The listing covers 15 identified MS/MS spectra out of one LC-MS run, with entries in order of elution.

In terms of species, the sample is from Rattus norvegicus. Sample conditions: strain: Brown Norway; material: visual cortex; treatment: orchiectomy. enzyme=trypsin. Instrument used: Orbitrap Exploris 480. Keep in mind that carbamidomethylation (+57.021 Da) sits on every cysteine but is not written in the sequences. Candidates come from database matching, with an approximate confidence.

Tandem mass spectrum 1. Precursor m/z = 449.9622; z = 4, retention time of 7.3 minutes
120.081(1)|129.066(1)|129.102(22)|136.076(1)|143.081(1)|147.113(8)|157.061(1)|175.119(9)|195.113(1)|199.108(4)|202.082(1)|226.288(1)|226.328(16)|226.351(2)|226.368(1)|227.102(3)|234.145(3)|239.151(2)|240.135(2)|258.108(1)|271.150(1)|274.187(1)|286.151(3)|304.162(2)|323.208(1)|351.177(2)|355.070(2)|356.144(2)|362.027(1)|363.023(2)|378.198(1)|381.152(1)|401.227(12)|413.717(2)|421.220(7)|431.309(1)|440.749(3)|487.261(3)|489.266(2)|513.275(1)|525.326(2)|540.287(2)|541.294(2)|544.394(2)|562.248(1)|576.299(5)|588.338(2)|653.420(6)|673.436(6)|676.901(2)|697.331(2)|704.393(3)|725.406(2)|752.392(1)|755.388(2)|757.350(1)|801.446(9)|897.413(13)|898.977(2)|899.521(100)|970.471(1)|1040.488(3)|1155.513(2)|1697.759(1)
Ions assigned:
175.119	y1 +R
304.162	y2 +E
562.248	y4 +EE
1040.488	y8
1155.513	y9 +D
1697.759	y13
513.275	b4
757.350	b6 +ED
970.471	b8 +GR
286.151	y2-H2O
239.151	b2-NH3
120.081	b2-NH3++
Possible sequences:
#1 VRQEEDGRHQEEER, fairly high, 90%
Formula: C70H113N27O29
Precursor error: -0.0 ppm
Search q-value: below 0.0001
Order taken from the database: R2-E4, G7-R8, H9-Q10

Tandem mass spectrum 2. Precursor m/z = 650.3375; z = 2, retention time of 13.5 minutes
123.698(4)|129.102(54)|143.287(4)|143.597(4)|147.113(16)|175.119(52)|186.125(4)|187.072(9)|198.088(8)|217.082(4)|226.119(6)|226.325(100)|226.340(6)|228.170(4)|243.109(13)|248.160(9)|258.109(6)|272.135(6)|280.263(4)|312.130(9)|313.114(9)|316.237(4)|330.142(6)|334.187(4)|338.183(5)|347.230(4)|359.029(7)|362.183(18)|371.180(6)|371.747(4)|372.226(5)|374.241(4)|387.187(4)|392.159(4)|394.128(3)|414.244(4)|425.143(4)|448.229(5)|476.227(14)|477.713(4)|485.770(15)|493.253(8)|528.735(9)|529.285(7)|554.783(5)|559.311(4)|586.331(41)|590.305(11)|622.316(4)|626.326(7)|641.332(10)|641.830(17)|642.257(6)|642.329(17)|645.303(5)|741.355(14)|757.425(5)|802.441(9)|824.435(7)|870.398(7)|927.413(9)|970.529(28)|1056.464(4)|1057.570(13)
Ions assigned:
147.113	y1 +K
374.241	y3 +NI
802.441	y7
970.529	y9 +PA
485.770	y9++
1057.570	y10 +S
529.285	y10++
243.109	b2 +QN
330.142	b3 +S
129.102	y1-H2O
312.130	b3-H2O
313.114	b3-NH3
641.332	parent-H2O++
641.830	parent-NH3++
226.119	PAG internal
642.329	parent-NH3++ isotope
Possible sequences:
#1 QNSPAGNKENIK, fairly high, 90%
Formula: C53H90N18O20
Precursor error: +2.0 ppm
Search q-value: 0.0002
Order taken from the database: Q1-N2, P4-A5, G6-E9, N10-I11

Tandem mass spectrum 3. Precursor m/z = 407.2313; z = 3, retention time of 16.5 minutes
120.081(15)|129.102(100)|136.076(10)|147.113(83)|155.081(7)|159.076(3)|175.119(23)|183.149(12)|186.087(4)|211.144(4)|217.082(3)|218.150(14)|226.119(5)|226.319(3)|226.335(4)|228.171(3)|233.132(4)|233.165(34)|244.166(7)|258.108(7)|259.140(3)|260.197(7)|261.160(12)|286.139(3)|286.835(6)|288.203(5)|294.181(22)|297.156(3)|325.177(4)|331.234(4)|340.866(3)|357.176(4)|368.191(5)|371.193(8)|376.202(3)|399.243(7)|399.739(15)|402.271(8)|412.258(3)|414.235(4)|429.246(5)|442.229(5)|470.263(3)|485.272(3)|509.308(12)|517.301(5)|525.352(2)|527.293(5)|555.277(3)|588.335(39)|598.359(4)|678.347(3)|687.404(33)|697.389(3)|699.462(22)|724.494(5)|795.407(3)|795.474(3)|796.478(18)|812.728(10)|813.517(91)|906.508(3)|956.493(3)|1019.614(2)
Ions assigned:
147.113	y1 +K
244.166	y2 +P
412.258	y4 +PA
509.308	y5 +P
795.474	y8 +ASK
340.866	y10+++ +PQ
297.156	b3 +QAP
129.102	y1-H2O
906.508	y9-NH3
Possible sequences:
#1 QAPQASKPPAPK, fairly high, 90%
Formula: C54H90N16O16
Precursor error: -0.0 ppm
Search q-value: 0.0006
Species: Rattus norvegicus
Order taken from the database: Q1-A2, A5-K7, P9-A10

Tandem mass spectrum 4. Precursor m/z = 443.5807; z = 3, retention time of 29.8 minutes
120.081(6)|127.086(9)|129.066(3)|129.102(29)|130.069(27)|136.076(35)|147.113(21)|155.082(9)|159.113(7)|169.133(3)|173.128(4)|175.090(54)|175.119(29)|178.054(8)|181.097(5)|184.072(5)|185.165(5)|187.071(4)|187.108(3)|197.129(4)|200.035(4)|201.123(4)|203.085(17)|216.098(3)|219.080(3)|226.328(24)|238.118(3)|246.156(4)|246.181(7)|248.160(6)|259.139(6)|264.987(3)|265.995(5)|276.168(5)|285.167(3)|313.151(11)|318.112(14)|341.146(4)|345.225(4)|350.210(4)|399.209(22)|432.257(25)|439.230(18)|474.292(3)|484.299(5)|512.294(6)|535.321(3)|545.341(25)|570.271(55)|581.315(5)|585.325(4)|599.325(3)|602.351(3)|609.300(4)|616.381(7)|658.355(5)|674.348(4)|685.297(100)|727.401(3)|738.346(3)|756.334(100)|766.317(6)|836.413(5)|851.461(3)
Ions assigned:
147.113	y1 +K
246.181	y2 +V
474.292	y4 +LD
602.351	y5 +Q
285.167	b2 +RQ
399.209	b3 +N
512.294	b4 +L
599.325	b5 +S
129.102	y1-H2O
585.325	y5-NH3
581.315	b5-H2O
484.299	a4
Possible sequences:
#1 RQNLSQQLDVK, fairly high, 90%
Formula: C55H97N19O19
Precursor error: -0.4 ppm
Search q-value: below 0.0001
Species: Rattus norvegicus
Order taken from the database: R1-Q2, L8-D9

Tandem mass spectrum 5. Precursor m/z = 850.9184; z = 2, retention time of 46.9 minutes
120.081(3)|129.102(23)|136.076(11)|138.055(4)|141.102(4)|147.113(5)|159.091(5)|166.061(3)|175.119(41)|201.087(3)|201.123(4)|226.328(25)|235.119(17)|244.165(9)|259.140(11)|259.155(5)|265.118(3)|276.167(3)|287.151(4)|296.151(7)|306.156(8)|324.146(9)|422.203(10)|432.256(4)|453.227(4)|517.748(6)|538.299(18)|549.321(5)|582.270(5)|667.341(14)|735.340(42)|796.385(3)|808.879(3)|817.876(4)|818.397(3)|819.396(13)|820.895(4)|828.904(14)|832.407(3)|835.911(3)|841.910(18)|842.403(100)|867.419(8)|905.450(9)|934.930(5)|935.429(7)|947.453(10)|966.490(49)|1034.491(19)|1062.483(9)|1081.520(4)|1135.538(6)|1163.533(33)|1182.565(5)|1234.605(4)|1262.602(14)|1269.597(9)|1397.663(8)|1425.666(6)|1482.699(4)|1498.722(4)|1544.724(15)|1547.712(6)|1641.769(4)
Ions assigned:
175.119	y1 +R
276.167	y2 +T
538.299	y4 +VY
667.341	y5 +E
796.385	y6 +E
867.419	y7 +A
966.490	y8 +V
1081.520	y9 +D
1182.565	y10 +T
1269.597	y11 +S
1397.663	y12 +Q
1544.724	y13 +F
735.340	b6
905.450	b8 +VA
453.227	b8++
1034.491	b9 +E
517.748	b9++
1163.533	b10 +E
582.270	b10++
1262.602	b11 +V
1425.666	b12 +Y
259.140	y2-NH3
422.203	y3-NH3
287.151	b2-NH3
1135.538	a10
1234.605	a11
841.910	parent-H2O++
842.403	parent-NH3++
201.087	AE internal
265.118	YT internal
120.081	imm(F)
136.076	imm(Y)
Possible sequences:
#1 RFQSTDVAEEVYTR, high, 99%
Formula: C73H113N21O26
Precursor error: +3.3 ppm
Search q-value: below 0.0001
Species: Rattus norvegicus
Order taken from the database: none

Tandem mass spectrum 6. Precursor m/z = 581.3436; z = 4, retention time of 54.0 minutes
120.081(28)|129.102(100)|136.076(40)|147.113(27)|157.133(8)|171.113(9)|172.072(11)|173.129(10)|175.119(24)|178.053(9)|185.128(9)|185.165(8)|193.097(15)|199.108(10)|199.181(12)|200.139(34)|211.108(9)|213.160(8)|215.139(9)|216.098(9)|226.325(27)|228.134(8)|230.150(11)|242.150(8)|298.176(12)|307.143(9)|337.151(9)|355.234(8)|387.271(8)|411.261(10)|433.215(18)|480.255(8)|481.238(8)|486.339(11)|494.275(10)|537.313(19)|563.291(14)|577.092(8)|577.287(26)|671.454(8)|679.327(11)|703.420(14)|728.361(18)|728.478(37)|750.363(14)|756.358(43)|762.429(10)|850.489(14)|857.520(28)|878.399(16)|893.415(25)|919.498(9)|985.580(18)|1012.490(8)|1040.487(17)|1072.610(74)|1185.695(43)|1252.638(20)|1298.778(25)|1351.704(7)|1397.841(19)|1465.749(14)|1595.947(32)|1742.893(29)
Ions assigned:
175.119	y1 +R
387.271	y3 +VI
486.339	y4 +V
671.454	y6 +GK
728.478	y7 +G
857.520	y8 +E
985.580	y9 +Q
1072.610	y10 +S
1185.695	y11 +I
1298.778	y12 +I
1397.841	y13 +V
1595.947	y15 +PT
228.134	b2 +QV
211.108	b2-NH3
480.255	b5-H2O
481.238	b5-NH3
200.139	a2
577.092	parent-NH3++++
298.176	PTV internal
411.261	PTVI internal
Possible sequences:
#1 QVGNVTKPTVIISQEGGKVVIR, high, 99%
Formula: C102H180N30O31
Precursor error: +1.0 ppm
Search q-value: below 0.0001
Species: Rattus norvegicus
Order taken from the database: Q1-V2, G3-K7, P8-T9, G17-K18, V20-I21
Apparently also in the isolation window: FREWHHFLVVNMK (3+, m/z 581.64): y1 147.113, y6 703.420, b5 756.358, y7 850.489, b6 893.415, b7 1040.487, b9 1252.638, b10 1351.704, b11 1465.749

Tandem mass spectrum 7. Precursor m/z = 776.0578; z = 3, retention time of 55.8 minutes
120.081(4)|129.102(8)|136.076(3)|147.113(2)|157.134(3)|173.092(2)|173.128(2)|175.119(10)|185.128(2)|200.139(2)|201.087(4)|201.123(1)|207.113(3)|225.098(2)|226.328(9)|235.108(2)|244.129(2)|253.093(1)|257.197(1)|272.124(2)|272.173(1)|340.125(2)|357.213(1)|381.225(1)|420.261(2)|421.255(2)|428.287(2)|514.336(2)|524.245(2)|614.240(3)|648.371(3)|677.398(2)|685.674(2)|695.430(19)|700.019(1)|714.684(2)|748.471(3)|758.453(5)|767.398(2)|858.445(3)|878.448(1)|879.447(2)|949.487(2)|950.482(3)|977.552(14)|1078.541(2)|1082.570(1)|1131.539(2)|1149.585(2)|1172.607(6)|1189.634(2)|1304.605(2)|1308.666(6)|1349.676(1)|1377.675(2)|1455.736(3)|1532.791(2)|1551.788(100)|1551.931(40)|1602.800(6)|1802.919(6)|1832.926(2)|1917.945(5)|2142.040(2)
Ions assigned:
175.119	y1 +R
695.430	y6
1082.570	y10
1308.666	y12 +PE
1455.736	y13 +F
1602.800	y14 +F
858.445	y15++ +I
1802.919	y16 +S
1917.945	y17 +D
685.674	y18+++ +H
2142.040	y19 +S
714.684	y19+++
185.128	b2 +AL
524.245	b5 +SHD
157.134	a2
340.125	SHD internal
614.240	PESGQD internal
120.081	imm(F)
Possible sequences:
#1 ALSHDSIFFPESGQDPARPVR, high, 99%
Formula: C103H156N30O32
Precursor error: +0.6 ppm
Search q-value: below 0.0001
Species: Rattus norvegicus
Order taken from the database: A1-L2, P10-E11, S12-D15, P16-V20

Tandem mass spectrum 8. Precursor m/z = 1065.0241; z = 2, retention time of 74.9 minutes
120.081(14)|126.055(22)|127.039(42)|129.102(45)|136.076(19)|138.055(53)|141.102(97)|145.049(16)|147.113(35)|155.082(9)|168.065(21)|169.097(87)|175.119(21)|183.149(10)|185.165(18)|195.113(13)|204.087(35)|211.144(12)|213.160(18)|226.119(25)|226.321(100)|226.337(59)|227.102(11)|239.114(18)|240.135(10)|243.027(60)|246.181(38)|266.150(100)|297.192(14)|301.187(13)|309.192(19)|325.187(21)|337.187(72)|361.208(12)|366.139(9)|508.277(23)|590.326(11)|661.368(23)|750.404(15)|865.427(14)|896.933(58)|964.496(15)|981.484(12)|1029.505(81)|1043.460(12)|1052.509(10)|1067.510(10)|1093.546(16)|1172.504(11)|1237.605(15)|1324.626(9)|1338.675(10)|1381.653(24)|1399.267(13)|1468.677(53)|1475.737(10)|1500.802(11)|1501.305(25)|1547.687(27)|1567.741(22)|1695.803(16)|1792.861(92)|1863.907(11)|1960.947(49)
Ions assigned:
147.113	y1 +K
246.181	y2 +V
361.208	y3 +D
508.277	y4 +F
750.404	y6 +EL
865.427	y7 +D
964.496	y8 +V
1093.546	y9 +E
1237.605	y11 +SG
1324.626	y12 +S
1381.653	y13 +G
1468.677	y14 +S
1567.741	y15 +V
1695.803	y17 +GA
1792.861	y18 +P
896.933	y18++
1863.907	y19 +A
1960.947	y20 +P
1029.505	y21++ +P
169.097	b2 +AP
266.150	b3 +P
337.187	b4 +A
661.368	b8
129.102	y1-H2O
141.102	a2
309.192	a4
155.082	PG internal
195.113	PP internal
226.119	APG internal
325.187	PGAV internal
120.081	imm(F)
Possible sequences:
#1 APPAPGAVSGSSGEVDELFDVK, high, 99%
Formula: C93H145N23O34
Precursor error: +0.6 ppm
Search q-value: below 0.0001
Order taken from the database: G6-A7, S12-G13, E17-L18

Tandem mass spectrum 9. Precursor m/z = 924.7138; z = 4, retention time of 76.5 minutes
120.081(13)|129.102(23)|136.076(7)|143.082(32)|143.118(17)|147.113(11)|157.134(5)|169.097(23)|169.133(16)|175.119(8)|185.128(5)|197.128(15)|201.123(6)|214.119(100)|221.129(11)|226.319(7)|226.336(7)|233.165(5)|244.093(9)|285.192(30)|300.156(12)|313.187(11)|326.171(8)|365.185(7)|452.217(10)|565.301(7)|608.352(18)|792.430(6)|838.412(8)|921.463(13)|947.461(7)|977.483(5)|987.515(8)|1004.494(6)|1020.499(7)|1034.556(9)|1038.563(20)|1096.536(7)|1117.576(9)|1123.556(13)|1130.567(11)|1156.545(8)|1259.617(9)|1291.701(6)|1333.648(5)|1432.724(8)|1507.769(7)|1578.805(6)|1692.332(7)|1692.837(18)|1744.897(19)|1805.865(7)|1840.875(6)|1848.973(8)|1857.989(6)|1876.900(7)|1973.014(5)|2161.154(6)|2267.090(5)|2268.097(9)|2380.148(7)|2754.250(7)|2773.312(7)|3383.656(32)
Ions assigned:
147.113	y1 +K
365.185	y3 +SM
452.217	y4 +S
565.301	y5 +L
792.430	y7 +QV
921.463	y8 +E
1034.556	y9 +L
1291.701	y11 +EK
1507.769	y13 +SE
1578.805	y14 +A
2267.090	y20
3383.656	y29
1692.332	y29++
143.082	b2 +AA
214.119	b3 +A
313.187	b4 +V
1744.897	b16
129.102	y1-H2O
1805.865	y16-H2O
285.192	a4
169.133	VP-CO internal
197.128	VP internal
201.123	LS internal
326.171	PVE internal
120.081	imm(F)
1692.837	y29++ isotope
2268.097	y20 isotope
Possible sequences:
#1 AAAVPVEFKEHHLSEVQNMASEEKLEQVLSSMK, high, 99%
Formula: C160H259N43O53S2
Precursor error: -2.0 ppm
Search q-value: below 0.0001
Species: Rattus norvegicus
Order taken from the database: P5-L13, S14-V16, Q17-M19, S21-E22, E23-K24, Q27-V28, S31-M32

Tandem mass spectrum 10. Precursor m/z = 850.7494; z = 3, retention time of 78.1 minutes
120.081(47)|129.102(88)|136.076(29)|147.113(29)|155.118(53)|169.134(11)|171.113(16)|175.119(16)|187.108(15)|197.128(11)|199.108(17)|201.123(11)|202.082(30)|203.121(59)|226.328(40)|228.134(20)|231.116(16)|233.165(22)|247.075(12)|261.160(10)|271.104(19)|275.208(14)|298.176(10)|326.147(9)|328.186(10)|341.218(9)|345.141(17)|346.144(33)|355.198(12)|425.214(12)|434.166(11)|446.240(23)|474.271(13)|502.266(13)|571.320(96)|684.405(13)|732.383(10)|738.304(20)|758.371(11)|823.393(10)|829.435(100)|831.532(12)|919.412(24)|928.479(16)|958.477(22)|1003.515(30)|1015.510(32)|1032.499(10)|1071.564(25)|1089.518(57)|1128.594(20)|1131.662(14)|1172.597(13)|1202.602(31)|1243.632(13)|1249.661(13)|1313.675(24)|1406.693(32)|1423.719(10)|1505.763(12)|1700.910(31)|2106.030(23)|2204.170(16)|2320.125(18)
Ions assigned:
147.113	y1 +K
275.208	y2 +K
1131.662	y9
2106.030	y17
2320.125	y19 +DV
231.116	b2 +VM
346.144	b3 +D
129.102	y1-H2O
203.121	a2
Possible sequences:
#1 VMDVTEDEEEEIKQEINMLKK, fairly high, 90%
Formula: C107H180N26O41S2
Precursor error: +0.9 ppm
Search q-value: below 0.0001
Species: Rattus norvegicus
Order taken from the database: V1-M2, T5-I12, K13-L19

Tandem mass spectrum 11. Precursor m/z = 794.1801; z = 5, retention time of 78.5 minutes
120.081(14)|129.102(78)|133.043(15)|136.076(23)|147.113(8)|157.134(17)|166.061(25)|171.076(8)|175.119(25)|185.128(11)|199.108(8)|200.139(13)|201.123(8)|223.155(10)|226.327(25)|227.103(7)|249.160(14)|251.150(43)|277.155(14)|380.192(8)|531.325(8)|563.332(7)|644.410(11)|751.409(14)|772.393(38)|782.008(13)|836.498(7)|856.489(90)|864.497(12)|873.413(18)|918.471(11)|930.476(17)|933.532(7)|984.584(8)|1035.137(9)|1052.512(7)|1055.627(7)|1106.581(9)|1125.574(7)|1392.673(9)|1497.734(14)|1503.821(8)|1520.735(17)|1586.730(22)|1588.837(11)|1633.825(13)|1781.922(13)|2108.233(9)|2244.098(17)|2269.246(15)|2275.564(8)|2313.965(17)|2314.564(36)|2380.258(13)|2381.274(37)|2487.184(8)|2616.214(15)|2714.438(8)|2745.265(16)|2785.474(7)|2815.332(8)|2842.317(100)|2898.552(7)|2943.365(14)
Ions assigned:
175.119	y1 +R
2244.098	y17
2487.184	y19 +QD
2616.214	y20 +E
2745.265	y21 +E
2842.317	y22 +P
2943.365	y23 +T
1035.137	y24+++ +C
185.128	b2 +AL
563.332	b6
751.409	b8 +TS
864.497	b9 +I
1125.574	b11 +CT
157.134	a2
836.498	a9
120.081	imm(F)
133.043	imm(C(cam))
136.076	imm(Y)
Possible sequences:
#1 ALGAHLTSICTPEEQDFVNDRYREYQWIGLNDR, fairly high, 90%
Formula: C173H260N50O56S
Precursor error: -2.9 ppm
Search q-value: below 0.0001
Species: Rattus norvegicus
Order taken from the database: A1-L2, G3-L6, T7-S8, Q15-D16, F17-D32
Apparently also in the isolation window: IHEEEVRELQEQLAQQQVHVEM(ox)DVAKPDLTAALR (5+, m/z 794.61): b2 251.150, b3 380.192, y5 531.325, y6 644.410, y8 856.489, y9 984.584, y10 1055.627, b11 1392.673, b12 1520.735, b13 1633.825, y16 1781.922, b23 2815.332

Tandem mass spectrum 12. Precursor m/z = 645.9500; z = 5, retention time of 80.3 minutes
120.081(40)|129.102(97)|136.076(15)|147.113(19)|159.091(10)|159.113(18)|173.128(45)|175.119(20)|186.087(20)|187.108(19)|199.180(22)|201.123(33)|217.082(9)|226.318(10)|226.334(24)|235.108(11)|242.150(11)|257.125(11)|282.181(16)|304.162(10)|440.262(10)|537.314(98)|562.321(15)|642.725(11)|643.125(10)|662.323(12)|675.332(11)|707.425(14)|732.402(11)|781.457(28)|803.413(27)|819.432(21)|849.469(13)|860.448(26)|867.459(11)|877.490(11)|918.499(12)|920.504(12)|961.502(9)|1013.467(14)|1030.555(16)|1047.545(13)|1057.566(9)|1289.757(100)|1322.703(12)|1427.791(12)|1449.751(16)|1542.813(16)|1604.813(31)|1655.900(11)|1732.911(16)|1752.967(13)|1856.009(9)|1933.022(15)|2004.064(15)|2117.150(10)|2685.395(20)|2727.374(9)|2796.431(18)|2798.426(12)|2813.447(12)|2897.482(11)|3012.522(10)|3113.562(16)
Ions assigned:
147.113	y1 +K
159.113	y3++ +GL
562.321	y6 +ASS
849.469	y9 +SSL
920.504	y10 +A
1057.566	y11 +H
1427.791	y14 +LKE
1542.813	y15 +D
1655.900	y16 +L
1856.009	y18 +SL
2685.395	y26
2813.447	y27 +Q
187.108	b2 +VS
129.102	y1-H2O
2796.431	y27-NH3
282.181	b3-H2O
Possible sequences:
#1 VSLLQGDLSEKEASLLDLKEHASSLASSGLK, fairly high, 90%
Formula: C139H237N37O50
Precursor error: -0.1 ppm
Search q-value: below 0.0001
Species: Rattus norvegicus
Order taken from the database: V1-S2, G6-A13, S14-L15, L18-E20, S23-L25, A26-S28, G29-L30
Apparently also in the isolation window: DNHLLGTFDLTGIPPAPR (3+, m/z 645.34): y1 175.119, y4 440.262, y5 537.314, y7 707.425, b9 1013.467

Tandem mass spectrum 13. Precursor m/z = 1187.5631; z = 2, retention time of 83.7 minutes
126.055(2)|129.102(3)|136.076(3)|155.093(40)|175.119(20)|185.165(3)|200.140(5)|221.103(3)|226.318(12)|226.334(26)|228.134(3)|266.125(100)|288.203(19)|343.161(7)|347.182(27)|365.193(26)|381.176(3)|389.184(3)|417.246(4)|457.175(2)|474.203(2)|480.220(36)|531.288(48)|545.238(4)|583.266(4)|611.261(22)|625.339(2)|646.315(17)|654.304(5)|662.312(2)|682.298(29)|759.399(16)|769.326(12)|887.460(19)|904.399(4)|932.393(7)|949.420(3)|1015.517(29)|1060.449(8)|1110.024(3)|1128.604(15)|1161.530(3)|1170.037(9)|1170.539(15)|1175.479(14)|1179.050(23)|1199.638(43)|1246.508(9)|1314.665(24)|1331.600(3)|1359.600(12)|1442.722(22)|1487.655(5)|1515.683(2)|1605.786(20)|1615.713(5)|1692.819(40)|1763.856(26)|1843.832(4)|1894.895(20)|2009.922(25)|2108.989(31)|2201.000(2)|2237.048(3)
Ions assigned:
175.119	y1 +R
288.203	y2 +L
417.246	y3 +E
531.288	y4 +N
646.315	y5 +D
759.399	y6 +L
887.460	y7 +Q
1015.517	y8 +Q
1128.604	y9 +I
1199.638	y10 +A
1314.665	y11 +D
1442.722	y12 +Q
1605.786	y13 +Y
1692.819	y14 +S
1763.856	y15 +A
1894.895	y16 +M
2009.922	y17 +D
2108.989	y18 +V
2237.048	y19 +Q
266.125	b2 +HQ
365.193	b3 +V
480.220	b4 +D
611.261	b5 +M
682.298	b6 +A
769.326	b7 +S
932.393	b8 +Y
1060.449	b9 +Q
1175.479	b10 +D
1246.508	b11 +A
1359.600	b12 +I
1487.655	b13 +Q
1615.713	b14 +Q
1843.832	b16 +LD
1110.024	y19-H2O++
347.182	b3-H2O
583.266	a5
654.304	a6
904.399	a8
1331.600	a12
1179.050	parent-NH3++
200.140	QV-CO internal
228.134	QV internal
343.161	QVD internal
474.203	QVDM internal
136.076	imm(Y)
Possible sequences:
#1 HQVDMASYQDAIQQLDNELR, high, 99%
Formula: C99H156N30O36S
Precursor error: +4.1 ppm
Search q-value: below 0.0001
Species: Rattus norvegicus
Order taken from the database: none

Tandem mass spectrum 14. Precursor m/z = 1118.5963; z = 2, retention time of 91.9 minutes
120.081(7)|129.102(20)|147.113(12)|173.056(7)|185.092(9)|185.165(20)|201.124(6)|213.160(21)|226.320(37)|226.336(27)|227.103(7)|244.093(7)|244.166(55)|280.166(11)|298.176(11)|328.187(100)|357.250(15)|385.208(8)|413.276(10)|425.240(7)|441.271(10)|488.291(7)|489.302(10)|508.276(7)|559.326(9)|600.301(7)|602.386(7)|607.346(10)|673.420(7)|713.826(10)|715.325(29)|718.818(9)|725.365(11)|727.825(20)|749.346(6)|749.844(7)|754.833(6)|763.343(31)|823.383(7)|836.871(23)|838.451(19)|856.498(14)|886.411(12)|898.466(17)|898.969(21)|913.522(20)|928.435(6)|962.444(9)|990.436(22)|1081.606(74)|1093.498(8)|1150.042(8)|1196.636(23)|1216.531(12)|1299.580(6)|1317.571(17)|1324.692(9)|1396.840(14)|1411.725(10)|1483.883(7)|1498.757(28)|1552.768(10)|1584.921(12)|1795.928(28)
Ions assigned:
147.113	y1 +K
244.166	y2 +P
357.250	y3 +L
488.291	y4 +M
559.326	y5 +A
856.498	y8 +PSL
913.522	y9 +G
1081.606	y11 +PA
1196.636	y12 +D
1324.692	y13 +Q
1411.725	y14 +S
1498.757	y15 +S
1795.928	y18 +PSL
898.466	y18++
213.160	b2 +VL
328.187	b3 +D
441.271	b4 +L
129.102	y1-H2O
607.346	b6-H2O
185.165	a2
413.276	a4
185.092	PS internal
201.124	SL internal
244.093	QD internal
280.166	LPS-H2O internal
298.176	LPS internal
385.208	PSLS internal
600.301	PSLSSQ internal
898.969	y18++ isotope
Possible sequences:
#1 VLDLPSLSSQDPAGPSLAMLPK, high, 99%
Formula: C99H166N24O32S
Precursor error: -1.8 ppm
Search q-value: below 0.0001
Species: Rattus norvegicus
Order taken from the database: V1-L2, P5-L7, P12-A13, P15-L17
Apparently also in the isolation window: NFTGRNDANPETHAFVTSPEIVTALAIAGTLK (3+, m/z 1119.24): y5 489.302, y6 602.386, y7 673.420, b9 990.436, b11 1216.531, y14 1396.840, y16 1584.921

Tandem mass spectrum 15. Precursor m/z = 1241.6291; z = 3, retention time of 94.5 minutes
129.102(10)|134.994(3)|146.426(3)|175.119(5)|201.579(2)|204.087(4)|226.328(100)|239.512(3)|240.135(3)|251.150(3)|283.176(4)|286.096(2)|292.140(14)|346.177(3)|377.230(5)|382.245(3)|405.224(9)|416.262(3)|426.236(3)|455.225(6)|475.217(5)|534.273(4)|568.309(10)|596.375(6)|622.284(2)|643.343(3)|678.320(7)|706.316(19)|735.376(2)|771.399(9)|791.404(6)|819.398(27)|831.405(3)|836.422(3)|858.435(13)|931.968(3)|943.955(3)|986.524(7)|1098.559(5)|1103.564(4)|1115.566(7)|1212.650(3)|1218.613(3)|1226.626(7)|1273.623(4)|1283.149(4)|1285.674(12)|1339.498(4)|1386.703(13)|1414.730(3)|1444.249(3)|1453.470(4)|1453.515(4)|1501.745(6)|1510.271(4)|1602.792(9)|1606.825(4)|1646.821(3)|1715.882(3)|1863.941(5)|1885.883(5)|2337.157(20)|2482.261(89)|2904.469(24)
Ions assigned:
175.119	y1 +R
416.262	y3 +IQ
771.399	y6 +PEE
858.435	y7 +S
986.524	y8 +K
1115.566	y9 +E
1285.674	y11 +GL
643.343	y11++
1414.730	y12 +E
1501.745	y13 +S
1602.792	y14 +T
1715.882	y15 +L
931.968	y16++ +F
2337.157	y20
2904.469	y26
706.316	b7
819.398	b8 +I
1273.623	b13
1386.703	b14 +I
1098.559	y9-NH3
678.320	a7
791.404	a8
292.140	PGH internal
346.177	PFT internal
405.224	PGHI internal
455.225	PGSVN internal
475.217	PFTE internal
568.309	PGSVNI internal
622.284	PFTEF internal
735.376	PFTEFL internal
Possible sequences:
#1 DGIEPGHIPGSVNIPFTEFLTSEGLEKSPEEIQR, fairly high, 90%
Formula: C165H256N42O56
Precursor error: +4.8 ppm
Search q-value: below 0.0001
Species: Rattus norvegicus
Order taken from the database: D1-H7, P9-N13, P15-E18, G24-L25, P29-E31, I32-Q33